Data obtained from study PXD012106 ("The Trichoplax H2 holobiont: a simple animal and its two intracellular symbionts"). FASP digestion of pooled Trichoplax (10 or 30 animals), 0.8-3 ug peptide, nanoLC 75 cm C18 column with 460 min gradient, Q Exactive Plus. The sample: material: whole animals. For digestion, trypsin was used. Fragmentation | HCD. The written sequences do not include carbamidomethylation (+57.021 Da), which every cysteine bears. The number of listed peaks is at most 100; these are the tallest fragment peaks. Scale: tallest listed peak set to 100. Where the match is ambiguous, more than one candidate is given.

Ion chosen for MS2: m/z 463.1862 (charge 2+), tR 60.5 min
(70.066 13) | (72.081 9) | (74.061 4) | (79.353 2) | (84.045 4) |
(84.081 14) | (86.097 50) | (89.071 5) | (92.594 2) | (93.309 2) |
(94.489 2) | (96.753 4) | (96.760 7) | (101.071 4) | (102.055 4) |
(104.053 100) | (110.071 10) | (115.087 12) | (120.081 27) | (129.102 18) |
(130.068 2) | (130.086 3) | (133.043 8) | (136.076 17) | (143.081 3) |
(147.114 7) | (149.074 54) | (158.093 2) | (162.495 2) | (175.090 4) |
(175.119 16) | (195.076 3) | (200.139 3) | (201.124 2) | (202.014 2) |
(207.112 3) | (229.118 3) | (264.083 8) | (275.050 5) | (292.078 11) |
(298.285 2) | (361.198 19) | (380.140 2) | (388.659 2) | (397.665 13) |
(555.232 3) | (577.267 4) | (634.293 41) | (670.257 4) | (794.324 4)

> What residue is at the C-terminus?
Arginine [R].

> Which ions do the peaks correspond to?
104.053 [imm M] | 634.293 [y5] | 361.198 [y2] | 175.119 [y1] | 397.665 [y6^2] | 292.078 [b2] | 264.083 [a2] | 133.043 [imm C(cam)] | 84.045 [imm E-18] | 794.324 [y6] | 577.267 [y4] | 102.055 [imm E] | 158.093 [y1-17] | 388.659 [y6-18^2]

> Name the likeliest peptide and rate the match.
MCGSEWR
Confidence: almost certain

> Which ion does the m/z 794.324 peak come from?
At m/z 794.324 the ion is y6, which denotes the last 6 residues (CGSEWR), charge 1+.

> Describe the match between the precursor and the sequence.
m/z (calc) = 463.1864; error = -0.4 ppm.

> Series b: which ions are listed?
b2.